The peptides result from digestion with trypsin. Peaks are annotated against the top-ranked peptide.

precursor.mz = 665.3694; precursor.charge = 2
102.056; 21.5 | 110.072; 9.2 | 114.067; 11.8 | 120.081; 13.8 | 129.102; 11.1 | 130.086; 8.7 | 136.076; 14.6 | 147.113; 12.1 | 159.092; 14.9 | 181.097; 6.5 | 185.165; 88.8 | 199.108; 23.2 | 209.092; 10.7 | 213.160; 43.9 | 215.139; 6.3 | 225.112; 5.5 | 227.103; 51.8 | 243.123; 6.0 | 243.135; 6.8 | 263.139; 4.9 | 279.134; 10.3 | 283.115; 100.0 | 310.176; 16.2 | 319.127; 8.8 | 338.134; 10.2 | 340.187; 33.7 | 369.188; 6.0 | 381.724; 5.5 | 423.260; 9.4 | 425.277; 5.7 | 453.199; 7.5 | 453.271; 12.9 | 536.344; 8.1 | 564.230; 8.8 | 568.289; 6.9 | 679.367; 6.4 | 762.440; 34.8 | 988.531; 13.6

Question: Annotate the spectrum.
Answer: 147.113: y1, 310.176: y2, 423.260: y3, 536.344: y4, 762.440: y6, 381.724: y6²⁺, 988.531: y8, 213.160: b2, 129.102: y1-H2O, 130.086: y1-NH3, 185.165: a2, 340.187: int. LEP, 453.199: int. EPEP, 453.271: int. PELL, 679.367: int. PEPELL, 102.056: imm. E, 136.076: imm. Y

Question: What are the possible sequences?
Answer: {"VLEPEPELLYK": "99%"}

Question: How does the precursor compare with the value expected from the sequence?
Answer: The expected m/z is 665.3687, making the error +1.1 ppm.

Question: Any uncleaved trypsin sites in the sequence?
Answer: No missed sites.

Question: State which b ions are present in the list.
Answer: b2.

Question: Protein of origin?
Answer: Polymeric immunoglobulin receptor (Pigr, P15083), residues 237 to 247.